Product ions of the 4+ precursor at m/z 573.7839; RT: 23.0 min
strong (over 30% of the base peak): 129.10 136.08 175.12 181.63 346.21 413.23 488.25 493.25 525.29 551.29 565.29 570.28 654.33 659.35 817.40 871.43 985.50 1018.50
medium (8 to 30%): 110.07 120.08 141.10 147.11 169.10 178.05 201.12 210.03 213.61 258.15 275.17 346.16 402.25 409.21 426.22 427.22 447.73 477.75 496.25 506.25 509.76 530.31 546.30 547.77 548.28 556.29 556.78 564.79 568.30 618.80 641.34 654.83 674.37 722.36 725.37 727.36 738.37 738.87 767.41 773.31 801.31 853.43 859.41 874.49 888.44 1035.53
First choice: [Carbamidomethyl]-TSTLRHEEQPAPAYEVHNR, probability 25% / TSTLRH[Carbamidomethyl]EEQPAPAYEVHNR, probability 20% / TSTLRHE[Carbamidomethyl]EQPAPAYEVHNR, probability 15% / TSTLRHEE[Carbamidomethyl]QPAPAYEVHNR, probability 15% / another sequence or form, probability 25%
Positional isomers that this scan does not fully resolve.
Precursor neutral mass: 2291.106 Da
Annotated peaks (top candidate): 570.28 b9++ | 175.12 y1 | 985.50 y8 | 654.33 y5 | 493.25 y8++ | 136.08 imm(Y) | 817.40 y6 | 525.29 y4 | 426.22 y3 | 888.44 y7 | 506.25 b8++ | 618.80 b10++ | 409.21 y6++ | 110.07 imm(H) | 738.87 b13++ M+1 | 568.30 y10-H2O++ | 213.61 y3++ | 738.37 b13++

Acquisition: The sample under study is from Mus musculus. Sample conditions: material: keratinocytes; genotype: Cre-inducible TurboID-MAP3K1 transgenic. Proteolysis was carried out with trypsin. Fragment spectra were generated by HCD and measured on Orbitrap Eclipse.